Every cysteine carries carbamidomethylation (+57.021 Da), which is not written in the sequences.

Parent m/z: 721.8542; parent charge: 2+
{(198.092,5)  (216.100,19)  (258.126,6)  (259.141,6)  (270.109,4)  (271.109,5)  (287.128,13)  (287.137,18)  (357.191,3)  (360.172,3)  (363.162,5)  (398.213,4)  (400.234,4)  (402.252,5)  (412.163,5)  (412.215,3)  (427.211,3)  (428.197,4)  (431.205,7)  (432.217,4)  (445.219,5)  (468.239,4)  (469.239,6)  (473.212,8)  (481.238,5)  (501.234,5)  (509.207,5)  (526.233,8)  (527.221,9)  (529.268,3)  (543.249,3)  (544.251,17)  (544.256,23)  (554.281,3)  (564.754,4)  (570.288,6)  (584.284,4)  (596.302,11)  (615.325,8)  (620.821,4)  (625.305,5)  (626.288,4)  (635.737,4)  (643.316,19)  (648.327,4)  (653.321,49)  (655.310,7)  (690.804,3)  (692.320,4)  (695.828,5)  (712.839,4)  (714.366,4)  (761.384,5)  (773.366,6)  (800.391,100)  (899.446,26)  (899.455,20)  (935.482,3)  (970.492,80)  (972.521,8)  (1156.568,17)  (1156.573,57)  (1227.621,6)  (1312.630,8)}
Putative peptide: NTAWAVFGQASYK (confidence 99%)
Modified residues: none
Molecular formula: C67H95N17O19
Precursor error: -3.6 ppm
Explained intensity: 66%
Bonds covered: 8 of 12
Protein's organism: Caulobacter vibrioides
Precursor neutral mass: 1441.694 Da
Order not shown by the fragments: N1-T2, A10-K13
Annotation: y7 800.391; y9 970.492; y10 1156.573; y6 653.321; y8 899.455; b6 643.316; b2 216.100; b3 287.137; b5 544.251; y5 596.302; b5-NH3 527.221; b4 473.212; b5-H2O 526.233; a6 615.325; y11 1227.621; b7-NH3 773.366; a3 259.141; y10-NH3 2+ 570.288; a4 445.219; b6-H2O 625.305; b6-NH3 626.288; y4 468.239; prec-H2O 2+ 712.839; b3-NH3 270.109; internal WAV 357.191

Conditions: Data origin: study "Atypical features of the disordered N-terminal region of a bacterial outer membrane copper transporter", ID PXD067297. Taxon: Caulobacter vibrioides NA1000. Sample conditions: strain: NA1000; medium: PYE. Proteins were cut into peptides with trypsin. Instrument: timsTOF Pro.